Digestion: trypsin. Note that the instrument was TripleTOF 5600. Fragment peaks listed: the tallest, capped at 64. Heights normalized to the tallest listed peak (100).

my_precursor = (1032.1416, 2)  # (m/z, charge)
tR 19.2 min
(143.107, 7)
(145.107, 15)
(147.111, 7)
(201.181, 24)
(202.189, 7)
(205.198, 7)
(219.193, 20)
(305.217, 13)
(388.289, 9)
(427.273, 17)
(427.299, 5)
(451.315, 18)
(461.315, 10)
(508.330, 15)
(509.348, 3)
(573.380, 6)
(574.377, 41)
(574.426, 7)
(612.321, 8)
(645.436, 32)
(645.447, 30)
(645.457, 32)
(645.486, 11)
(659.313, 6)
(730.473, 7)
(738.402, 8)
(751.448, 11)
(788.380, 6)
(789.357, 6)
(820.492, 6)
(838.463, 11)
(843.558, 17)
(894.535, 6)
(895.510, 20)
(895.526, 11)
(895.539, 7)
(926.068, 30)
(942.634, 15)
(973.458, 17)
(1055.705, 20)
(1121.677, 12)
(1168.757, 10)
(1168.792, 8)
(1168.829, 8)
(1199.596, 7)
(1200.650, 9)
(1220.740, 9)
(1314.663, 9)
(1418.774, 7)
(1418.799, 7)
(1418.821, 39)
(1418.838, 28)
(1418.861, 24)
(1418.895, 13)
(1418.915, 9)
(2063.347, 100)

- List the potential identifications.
  VIK[iTRAQ8plex]PTVLIGSSGVGK[iTRAQ8plex] 0.99

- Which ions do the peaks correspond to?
  y1 at 451.315, y2 at 508.330, b3 at 645.457, int(K[iTRAQ8plex]PTV) at 730.473, y5 at 751.448, y6-H2O at 820.492, b5 at 843.558, y7 at 895.510, y13²⁺ at 926.068, b6 at 942.634, b7 at 1055.705, y9 at 1121.677, b8 at 1168.792, y10 at 1220.740, y12 at 1418.861